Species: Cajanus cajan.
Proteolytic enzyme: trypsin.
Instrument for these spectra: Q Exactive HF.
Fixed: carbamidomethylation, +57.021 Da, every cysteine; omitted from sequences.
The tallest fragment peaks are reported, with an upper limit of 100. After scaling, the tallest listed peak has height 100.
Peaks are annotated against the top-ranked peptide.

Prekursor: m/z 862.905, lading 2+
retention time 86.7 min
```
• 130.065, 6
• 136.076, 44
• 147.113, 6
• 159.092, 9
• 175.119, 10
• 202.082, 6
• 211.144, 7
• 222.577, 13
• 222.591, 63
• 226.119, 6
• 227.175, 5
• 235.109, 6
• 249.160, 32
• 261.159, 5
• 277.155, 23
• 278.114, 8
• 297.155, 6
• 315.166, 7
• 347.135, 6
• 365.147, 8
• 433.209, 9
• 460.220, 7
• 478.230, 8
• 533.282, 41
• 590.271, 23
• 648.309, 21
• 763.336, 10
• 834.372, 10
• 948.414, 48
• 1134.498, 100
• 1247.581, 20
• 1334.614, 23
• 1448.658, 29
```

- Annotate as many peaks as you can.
  175.119 [y1 +R], 533.282 [y4 +WAT], 648.309 [y5 +D], 763.336 [y6 +D], 834.372 [y7 +A], 948.414 [y8 +N], 1134.498 [y9 +W], 1247.581 [y10 +L], 1334.614 [y11 +S], 1448.658 [y12 +N], 277.155 [b2 +IY], 478.230 [b4 +NS], 460.220 [b4-H2O], 249.160 [a2], 202.082 [int NS], 278.114 [int YN], 297.155 [int NSL-H2O], 315.166 [int NSL], 347.135 [int YNS-H2O], 365.147 [int YNS], 136.076 [Imm-Y], 159.092 [Imm-W]

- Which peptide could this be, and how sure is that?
  IYNSLWNADDWATR
Confidence: confident, 99%
Other candidates: n/a

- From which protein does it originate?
  Xyloglucan endotransglucosylase/hydrolase (KK1_046099, A0A151QS05), residues 189 to 202.

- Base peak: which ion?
  Assignment for m/z 1134.498: y9, i.e. the last 9 residues (WNADDWATR), charge 1+.

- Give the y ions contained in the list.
  y1, y4, y5, y6, y7, y8, y9, y10, y11 and y12.